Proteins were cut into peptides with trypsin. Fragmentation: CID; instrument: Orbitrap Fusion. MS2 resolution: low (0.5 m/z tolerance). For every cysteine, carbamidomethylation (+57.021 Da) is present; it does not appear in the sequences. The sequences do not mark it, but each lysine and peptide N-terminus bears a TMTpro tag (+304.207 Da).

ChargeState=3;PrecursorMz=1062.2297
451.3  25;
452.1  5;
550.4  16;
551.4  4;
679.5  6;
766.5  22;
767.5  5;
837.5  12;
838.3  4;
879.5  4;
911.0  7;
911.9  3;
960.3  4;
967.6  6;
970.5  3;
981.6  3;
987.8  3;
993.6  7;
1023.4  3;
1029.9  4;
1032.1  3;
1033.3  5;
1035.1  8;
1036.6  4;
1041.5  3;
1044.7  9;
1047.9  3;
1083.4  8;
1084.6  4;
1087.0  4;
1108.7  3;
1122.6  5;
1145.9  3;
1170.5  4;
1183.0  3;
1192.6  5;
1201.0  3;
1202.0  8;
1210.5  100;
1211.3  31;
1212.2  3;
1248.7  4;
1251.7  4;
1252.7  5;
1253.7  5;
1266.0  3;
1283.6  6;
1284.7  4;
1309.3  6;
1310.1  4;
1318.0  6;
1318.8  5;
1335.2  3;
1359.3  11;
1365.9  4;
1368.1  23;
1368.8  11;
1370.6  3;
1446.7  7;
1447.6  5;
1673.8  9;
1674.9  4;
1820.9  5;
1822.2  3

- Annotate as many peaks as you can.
  451.3 (y(1) +K), 550.4 (y(2) +V), 679.5 (y(3) +E), 766.5 (y(4) +S), 879.5 (y(5) +I), 993.6 (y(6) +N), 1122.6 (y(7) +E), 1251.7 (y(8) +E), 970.5 (b(6)), 1083.4 (b(7) +L), 1170.5 (b(8) +S), 1283.6 (b(9) +L), 1446.7 (b(10) +Y), 1673.8 (b(12) +NL), 1820.9 (b(13) +F), 911.0 (b(13) 2+), 967.6 (b(14) 2+ +L), 1032.1 (b(15) 2+ +E), 1210.5 (b(18) 2+ +ENI), 1318.0 (b(20) 2+ +SE), 1368.1 (b(21) 2+ +V), 837.5 (b(12) 2+ or b(5)-H2O), 452.1 (y(1) isotope), 551.4 (y(2) isotope), 767.5 (y(4) isotope), 1084.6 (b(7) isotope), 1284.7 (b(9) isotope), 1447.6 (b(10) isotope), 1674.9 (b(12) isotope)

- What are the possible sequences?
    SEGYNDLSLYNLFLEENISEVK (very high)

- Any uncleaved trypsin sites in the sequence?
  The peptide contains none.

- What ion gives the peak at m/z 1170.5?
  m/z 1170.5 = b(8); the first 8 residues (SEGYNDLS), charge 1+.

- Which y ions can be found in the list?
  y1, y2, y3, y4, y5, y6, y7 and y8.

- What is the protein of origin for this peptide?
  Pannexin-1 (PANX1, Q96RD7), residues 322 to 343.